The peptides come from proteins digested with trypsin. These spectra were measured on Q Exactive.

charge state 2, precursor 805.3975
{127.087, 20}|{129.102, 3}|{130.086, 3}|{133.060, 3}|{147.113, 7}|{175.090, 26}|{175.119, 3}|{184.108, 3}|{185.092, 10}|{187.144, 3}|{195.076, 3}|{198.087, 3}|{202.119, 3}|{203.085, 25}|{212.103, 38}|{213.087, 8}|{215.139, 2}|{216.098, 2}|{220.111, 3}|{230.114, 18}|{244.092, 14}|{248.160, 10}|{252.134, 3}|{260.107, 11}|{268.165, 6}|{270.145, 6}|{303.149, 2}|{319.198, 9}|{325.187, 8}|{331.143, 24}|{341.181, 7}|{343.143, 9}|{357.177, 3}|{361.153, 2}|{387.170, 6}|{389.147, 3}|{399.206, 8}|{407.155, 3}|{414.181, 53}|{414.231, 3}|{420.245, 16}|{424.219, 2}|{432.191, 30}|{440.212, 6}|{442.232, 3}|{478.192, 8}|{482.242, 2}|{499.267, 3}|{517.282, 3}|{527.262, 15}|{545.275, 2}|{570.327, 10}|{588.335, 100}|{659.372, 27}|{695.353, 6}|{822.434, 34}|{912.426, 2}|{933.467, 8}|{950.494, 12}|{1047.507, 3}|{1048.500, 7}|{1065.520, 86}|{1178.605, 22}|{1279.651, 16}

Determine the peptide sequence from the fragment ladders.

The neutral mass is 1608.780 Da for the 2+ precursor at m/z 805.3975.

y-ion series, C-terminus onward, starting at 19.018 (water plus a proton):
y1 147.113: +128.095 = K
y2 248.160: +101.047 = T
y3 319.198: +71.038 = A
y4 420.245: +101.047 = T
y6 588.335: +168.090 = possibly A + P (order not shown)
y7 659.372: +71.037 = A
y8 822.434: +163.062 = Y
y9 950.494: +128.060 = Q
y10 1065.520: +115.026 = a gap consistent with D
y11 1178.605: +113.085 = L/I
y12 1279.651: +101.046 = T
From the last y ion to the intact peptide (MH+): 330.14 = a gap that this step does not resolve

Take a proton (1.007) as the start and read the b series from the N-terminus:
b2 203.085: +202.078 = possibly A + M, or D + S, or T + T (order not shown)
b3 331.143: +128.058 = Q
b4 432.191: +101.048 = T
b5 545.275: +113.084 = L/I

From these steps alone: [202.078 Da]QTL[115.026 Da]QYA[168.090 Da]TATK. Each L may be isoleucine.

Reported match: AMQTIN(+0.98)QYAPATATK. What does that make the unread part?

The gap of 202.078 is AM, calculated 202.078.
The gap of 115.026 is N(+0.98), calculated 115.027.
The gap of 168.090 is PA, calculated 168.090.
Total: 1608.782 Da calculated, 1608.780 Da from the precursor.

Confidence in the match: high, 99%
Matched peaks: 147.113: y1 | 248.160: y2 | 319.198: y3 | 420.245: y4 | 588.335: y6 | 659.372: y7 | 822.434: y8 | 950.494: y9 | 1065.520: y10 | 1178.605: y11 | 1279.651: y12 | 203.085: b2 | 331.143: b3 | 432.191: b4 | 545.275: b5 | 129.102: y1-H2O | 130.086: y1-NH3 | 570.327: y6-H2O | 933.467: y9-NH3 | 1047.507: y10-H2O | 1048.500: y10-NH3 | 695.353: y13-H2O++ | 414.181: b4-H2O | 527.262: b5-H2O | 175.090: a2 | 303.149: a3 | 517.282: a5 | 187.144: int TI-CO | 202.119: int QT-CO | 212.103: int QT-H2O | 215.139: int TI | 216.098: int N(+0.98)Q-CO | 230.114: int QT | 244.092: int N(+0.98)Q | 252.134: int PAT-H2O | 260.107: int MQ | 270.145: int PAT | 341.181: int APAT | 343.143: int MQT-H2O | 357.177: int IN(+0.98)Q | 361.153: int MQT | 407.155: int N(+0.98)QY | 442.232: int PATAT | 478.192: int N(+0.98)QYA